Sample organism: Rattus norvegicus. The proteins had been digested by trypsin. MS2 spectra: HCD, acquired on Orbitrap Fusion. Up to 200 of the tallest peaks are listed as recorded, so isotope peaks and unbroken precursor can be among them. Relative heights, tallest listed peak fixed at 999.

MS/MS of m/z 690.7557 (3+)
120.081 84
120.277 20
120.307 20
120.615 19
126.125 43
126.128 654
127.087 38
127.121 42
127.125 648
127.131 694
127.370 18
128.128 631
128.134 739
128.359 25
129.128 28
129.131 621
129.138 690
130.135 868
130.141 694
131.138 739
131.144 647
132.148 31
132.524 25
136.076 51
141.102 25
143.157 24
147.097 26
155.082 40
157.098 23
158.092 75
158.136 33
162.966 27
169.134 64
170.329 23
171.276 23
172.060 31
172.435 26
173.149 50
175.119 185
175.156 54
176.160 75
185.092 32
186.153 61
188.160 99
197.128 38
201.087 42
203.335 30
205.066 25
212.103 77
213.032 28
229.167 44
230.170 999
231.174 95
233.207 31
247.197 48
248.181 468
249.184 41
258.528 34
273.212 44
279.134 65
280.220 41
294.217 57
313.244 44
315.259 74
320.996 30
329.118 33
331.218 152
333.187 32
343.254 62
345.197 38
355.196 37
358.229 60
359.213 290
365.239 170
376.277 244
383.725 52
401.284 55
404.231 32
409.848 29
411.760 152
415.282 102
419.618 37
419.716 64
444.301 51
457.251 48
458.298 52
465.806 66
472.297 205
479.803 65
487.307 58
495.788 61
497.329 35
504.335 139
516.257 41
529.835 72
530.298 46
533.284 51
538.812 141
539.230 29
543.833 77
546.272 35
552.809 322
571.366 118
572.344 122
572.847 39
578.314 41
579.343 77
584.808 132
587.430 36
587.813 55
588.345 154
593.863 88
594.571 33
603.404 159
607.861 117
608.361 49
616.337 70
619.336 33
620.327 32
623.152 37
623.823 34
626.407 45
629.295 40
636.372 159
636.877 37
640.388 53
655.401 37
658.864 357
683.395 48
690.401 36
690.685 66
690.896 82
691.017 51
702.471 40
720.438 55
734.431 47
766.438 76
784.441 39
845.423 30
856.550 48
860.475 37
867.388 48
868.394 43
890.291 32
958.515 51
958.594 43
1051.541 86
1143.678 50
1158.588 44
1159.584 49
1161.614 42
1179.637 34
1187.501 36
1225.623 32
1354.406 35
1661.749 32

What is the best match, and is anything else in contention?
(tmt)-K(tmt)LEEQGAGPVVQK(tmt)
P(correct): 99%
Other candidates: nothing close

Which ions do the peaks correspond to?
376.277: y1
504.335: y2
603.404: y3
702.471: y4
856.550: y6
587.430: b1
294.217: b1(2+)
415.282: b3(2+)
958.594: b4
479.803: b4(2+)
543.833: b5(2+)
1143.678: b6
572.344: b6(2+)
607.861: b7(2+)
636.372: b8(2+)
734.431: b10(2+)
487.307: y2-NH3
230.170: intact tag
126.125: reporter
126.128: reporter
127.121: reporter
127.125: reporter
127.131: reporter
128.128: reporter
128.134: reporter
129.128: reporter
129.131: reporter
129.138: reporter
130.135: reporter
130.141: reporter
131.138: reporter
131.144: reporter
132.148: reporter M+1
231.174: intact tag M+1
572.847: b6(2+) M+1
608.361: b7(2+) M+1
636.877: b8(2+) M+1

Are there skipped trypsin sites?
n = 1; after K1.